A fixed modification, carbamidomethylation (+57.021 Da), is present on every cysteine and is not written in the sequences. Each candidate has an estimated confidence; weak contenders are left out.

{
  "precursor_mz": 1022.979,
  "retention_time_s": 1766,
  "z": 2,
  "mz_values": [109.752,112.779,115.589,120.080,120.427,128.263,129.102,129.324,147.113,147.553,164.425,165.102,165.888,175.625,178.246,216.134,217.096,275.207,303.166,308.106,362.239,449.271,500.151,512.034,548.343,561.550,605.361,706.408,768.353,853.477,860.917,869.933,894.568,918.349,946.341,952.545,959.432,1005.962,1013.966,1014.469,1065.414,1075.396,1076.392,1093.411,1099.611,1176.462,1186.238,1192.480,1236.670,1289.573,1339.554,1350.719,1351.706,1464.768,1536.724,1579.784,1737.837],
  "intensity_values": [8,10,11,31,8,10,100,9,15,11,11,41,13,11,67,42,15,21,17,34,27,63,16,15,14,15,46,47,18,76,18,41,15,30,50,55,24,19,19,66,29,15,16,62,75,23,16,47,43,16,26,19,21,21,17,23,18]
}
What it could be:
- FCSADNNHFVFTGVSSKK, probability 99%
PTMs: only the fixed ones
Formula: C90H133N25O28S
Calculated monoisotopic mass: 2043.9473 Da
Share of listed intensity explained: 70%
Bonds covered: 15 of 17
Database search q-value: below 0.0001
Stretches of unproven order: F1-C2, S3-A4
Fragment ions: 129.102 = y1-H2O, 853.477 = y8, 1099.611 = y10, 1014.469 = precursor-NH3++, 449.271 = y4, 1093.411 = b9, 952.545 = y9, 946.341 = b8, 1192.480 = b10, 706.408 = y7, 605.361 = y6, 1236.670 = y11, 216.134 = int SK, 308.106 = b2, 120.080 = immonium F, 918.349 = a8, 1065.414 = a9, 362.239 = y3, 1339.554 = b11, 1579.784 = y14, 1464.768 = y13, 275.207 = y2, 1350.719 = y12, 1013.966 = precursor-H2O++, 860.917 = y16-NH3++, 303.166 = int SSK, 1076.392 = b9-NH3, 147.113 = y1, 1075.396 = b9-H2O, 548.343 = y5

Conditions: Sample organism: Prevotella intermedia ATCC 25611 = DSM 20706. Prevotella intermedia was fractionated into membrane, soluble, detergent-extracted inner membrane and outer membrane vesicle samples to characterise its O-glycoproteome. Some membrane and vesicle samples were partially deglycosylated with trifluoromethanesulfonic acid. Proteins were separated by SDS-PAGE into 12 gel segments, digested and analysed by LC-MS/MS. Peptides were produced with trypsin as the protease. The mass spectrometer was Orbitrap Fusion Lumos.